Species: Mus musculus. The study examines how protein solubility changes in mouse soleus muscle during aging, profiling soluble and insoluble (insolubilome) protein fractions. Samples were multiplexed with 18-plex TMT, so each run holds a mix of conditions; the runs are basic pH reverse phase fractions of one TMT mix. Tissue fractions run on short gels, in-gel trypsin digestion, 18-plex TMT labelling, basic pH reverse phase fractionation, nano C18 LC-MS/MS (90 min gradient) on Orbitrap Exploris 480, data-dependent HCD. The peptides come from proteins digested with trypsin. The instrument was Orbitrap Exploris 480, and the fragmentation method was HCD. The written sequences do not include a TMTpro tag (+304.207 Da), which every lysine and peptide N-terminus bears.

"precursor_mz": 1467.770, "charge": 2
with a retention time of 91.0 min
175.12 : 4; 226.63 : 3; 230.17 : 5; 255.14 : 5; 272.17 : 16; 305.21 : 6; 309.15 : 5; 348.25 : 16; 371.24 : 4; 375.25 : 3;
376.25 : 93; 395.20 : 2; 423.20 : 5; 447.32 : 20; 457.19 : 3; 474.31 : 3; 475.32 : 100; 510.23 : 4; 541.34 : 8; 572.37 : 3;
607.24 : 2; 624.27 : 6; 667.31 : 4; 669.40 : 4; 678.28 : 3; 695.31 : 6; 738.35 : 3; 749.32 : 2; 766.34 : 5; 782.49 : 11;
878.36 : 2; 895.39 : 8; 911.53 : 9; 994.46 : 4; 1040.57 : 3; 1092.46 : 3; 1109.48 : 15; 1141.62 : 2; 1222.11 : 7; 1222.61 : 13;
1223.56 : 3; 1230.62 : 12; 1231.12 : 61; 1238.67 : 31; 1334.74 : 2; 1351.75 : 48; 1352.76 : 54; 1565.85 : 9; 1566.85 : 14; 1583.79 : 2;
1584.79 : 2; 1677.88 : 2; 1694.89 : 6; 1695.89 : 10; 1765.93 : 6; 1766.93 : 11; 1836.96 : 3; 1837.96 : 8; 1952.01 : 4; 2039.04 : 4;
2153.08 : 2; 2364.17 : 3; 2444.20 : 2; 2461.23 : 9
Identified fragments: {"175.12": "y1+", "255.14": "y2-NH3+", "272.17": "y2+", "305.21": "whole tag", "309.15": "int(PPN)", "348.25": "a1+", "371.24": "y3+", "376.25": "b1+", "423.20": "int(PPNN)", "447.32": "a2+", "457.19": "int(PTEE)", "475.32": "b2+", "510.23": "int(PPNNS)", "541.34": "y5+", "572.37": "b3+", "624.27": "int(PPNNSN)", "669.40": "y6+", "782.49": "y7+", "911.53": "y8+", "1040.57": "y9+", "1141.62": "y10+", "1222.11": "y23-NH3++", "1222.61": "y23-NH3++ M+1", "1230.62": "y23++", "1238.67": "y11+", "1351.75": "y12+", "1352.76": "y12+ M+1", "1565.85": "y14+", "1566.85": "y14+ M+1", "1583.79": "b13+", "1584.79": "b13+ M+1", "1694.89": "y15+", "1695.89": "y15+ M+1", "1765.93": "y16+", "1766.93": "y16+ M+1", "1836.96": "y17+"}
Match: AVPPNNSNAAEVDLPTEELQGLVPR (99%)
Monoisotopic mass: 2933.5419 Da
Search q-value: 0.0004
Protein match: Coagulation factor XIII A chain (F13a1, Q8BH61)
Location: 14-38
Organism: Mus musculus
Residues whose order the peaks leave open: P4-N8, V12-D13, G21-L22